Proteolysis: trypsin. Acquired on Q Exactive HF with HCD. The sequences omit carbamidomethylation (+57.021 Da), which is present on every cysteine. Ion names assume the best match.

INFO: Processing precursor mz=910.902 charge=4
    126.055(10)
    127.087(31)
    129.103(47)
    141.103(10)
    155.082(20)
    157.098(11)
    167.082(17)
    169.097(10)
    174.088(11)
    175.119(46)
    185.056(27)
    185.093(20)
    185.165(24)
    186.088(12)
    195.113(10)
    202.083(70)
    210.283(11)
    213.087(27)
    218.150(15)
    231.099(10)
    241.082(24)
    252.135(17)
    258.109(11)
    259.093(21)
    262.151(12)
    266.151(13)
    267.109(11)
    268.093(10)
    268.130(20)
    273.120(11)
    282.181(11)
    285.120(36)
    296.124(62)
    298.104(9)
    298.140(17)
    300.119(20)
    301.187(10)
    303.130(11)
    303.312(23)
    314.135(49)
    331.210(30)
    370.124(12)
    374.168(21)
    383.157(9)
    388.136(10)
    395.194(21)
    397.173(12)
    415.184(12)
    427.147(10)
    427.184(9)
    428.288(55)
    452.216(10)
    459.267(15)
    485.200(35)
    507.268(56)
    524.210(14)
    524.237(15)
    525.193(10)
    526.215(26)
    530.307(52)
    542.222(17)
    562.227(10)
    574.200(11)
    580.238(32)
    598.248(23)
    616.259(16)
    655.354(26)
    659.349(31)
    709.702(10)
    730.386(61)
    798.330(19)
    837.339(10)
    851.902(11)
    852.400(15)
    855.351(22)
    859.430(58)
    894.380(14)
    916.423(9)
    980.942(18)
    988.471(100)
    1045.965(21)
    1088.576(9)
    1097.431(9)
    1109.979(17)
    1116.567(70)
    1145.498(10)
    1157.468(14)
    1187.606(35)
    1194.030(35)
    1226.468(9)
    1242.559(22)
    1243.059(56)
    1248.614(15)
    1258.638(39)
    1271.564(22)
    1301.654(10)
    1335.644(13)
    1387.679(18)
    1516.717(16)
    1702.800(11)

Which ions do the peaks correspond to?
127.087,int GP-CO
129.103,int GV-CO
141.103,int PA-CO
155.082,int GP
157.098,int GV
167.082,int PS-H2O
169.097,int PA
174.088,a2
175.119,y1
185.056,b2-NH3
185.093,int PS
186.088,int GQ
195.113,int PP
202.083,b2
213.087,int PD
231.099,int EE-CO
241.082,int EE-H2O
252.135,int GPP
259.093,int EE
266.151,int PPA
273.120,int SGQ
285.120,b3-H2O
296.124,int PSE-H2O
298.140,int PAE
300.119,int PDS
303.130,b3
314.135,int PSE
331.210,y3
370.124,int EEE-H2O
383.157,b4-NH3
388.136,int EEE
395.194,int PPAE
415.184,int TPSE
427.184,int PAEE
459.267,y4
485.200,int PDSGQ
524.237,int PPAEE
526.215,int PSEPD
530.307,y5
542.222,int PDSGQG
598.248,b6-H2O
616.259,b6
659.349,y6
730.386,y7
851.902,y16²⁺
852.400,y16²⁺ iso1
859.430,y8
916.423,y17²⁺
980.942,y18²⁺
988.471,y9
1109.979,y20²⁺
1116.567,y10
1145.498,y21²⁺
1157.468,b12
1187.606,y11
1194.030,y22²⁺
1242.559,y23²⁺
1243.059,y23²⁺ iso1
1258.638,y12
1387.679,y13
1516.717,y14
1702.800,y16

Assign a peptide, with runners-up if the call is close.
1. NSTPSEPDSGQGPPAEEEEGEEEAAKEEAEAQGVR (99%)

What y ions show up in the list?
y1, y3, y4, y5, y6, y7, y8, y9, y10, y11, y12, y13, y14, y16, y17, y18, y20, y21, y22 and y23.